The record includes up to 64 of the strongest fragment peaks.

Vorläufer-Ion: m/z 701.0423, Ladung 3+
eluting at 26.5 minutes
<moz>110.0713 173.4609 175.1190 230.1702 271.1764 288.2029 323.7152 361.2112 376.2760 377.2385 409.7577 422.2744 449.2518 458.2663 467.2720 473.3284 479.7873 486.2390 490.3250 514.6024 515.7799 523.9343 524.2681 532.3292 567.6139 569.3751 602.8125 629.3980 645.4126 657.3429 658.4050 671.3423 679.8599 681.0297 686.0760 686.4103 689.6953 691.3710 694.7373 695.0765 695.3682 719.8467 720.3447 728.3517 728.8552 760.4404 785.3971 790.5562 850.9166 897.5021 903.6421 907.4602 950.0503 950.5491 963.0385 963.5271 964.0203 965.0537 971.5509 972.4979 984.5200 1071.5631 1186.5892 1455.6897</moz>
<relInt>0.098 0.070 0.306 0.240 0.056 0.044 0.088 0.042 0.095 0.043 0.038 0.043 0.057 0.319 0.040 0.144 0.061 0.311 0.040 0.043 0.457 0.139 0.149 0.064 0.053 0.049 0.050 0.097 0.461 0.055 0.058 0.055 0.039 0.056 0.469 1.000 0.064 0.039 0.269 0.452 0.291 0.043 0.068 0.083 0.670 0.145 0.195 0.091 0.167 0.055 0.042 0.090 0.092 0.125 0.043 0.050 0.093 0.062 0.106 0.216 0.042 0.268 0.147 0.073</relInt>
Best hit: [TMT6plex]-FLRPGDDSSHDLMLLR, confident, 99%
Modified residues: a TMT 6/10/11-plex tag on the N-terminus; Chemical formula: C89[13C]4H150N25[15N]O27S; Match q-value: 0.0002; Protein's organism: Homo sapiens; Neutral mass: 2100.105 Da; Residues whose order the peaks leave open: P4-D6
Annotation: immonium H = 110.0713, y1 = 175.1190, cleaved tag = 230.1702, y2-NH3 = 271.1764, y2 = 288.2029, b3²⁺ = 323.7152, b1 = 377.2385, y7²⁺ = 449.2518, b6²⁺ = 458.2663, b2 = 490.3250, b7²⁺ = 515.7799, y4 = 532.3292, b9²⁺ = 602.8125, b3-NH3 = 629.3980, y5 = 645.4126, b10²⁺ = 671.3423, precursor-NH3³⁺ = 695.3682, b11-H2O²⁺ = 719.8467, b11-NH3²⁺ = 720.3447, y13²⁺ = 728.3517, b11²⁺ = 728.8552, y6 = 760.4404, b12²⁺ = 785.3971, b13²⁺ = 850.9166, y7 = 897.5021, b14²⁺ = 907.4602, y9 = 1071.5631, y10 = 1186.5892, y13 = 1455.6897

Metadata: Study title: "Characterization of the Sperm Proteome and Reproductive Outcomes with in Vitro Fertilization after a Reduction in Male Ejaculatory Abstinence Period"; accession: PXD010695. The biological source of the sample is Homo sapiens. Recorded for this sample: material: sperm from semen; clinical group: normal. Cleaved with trypsin. Spectra from Orbitrap Fusion, fragmentation method HCD.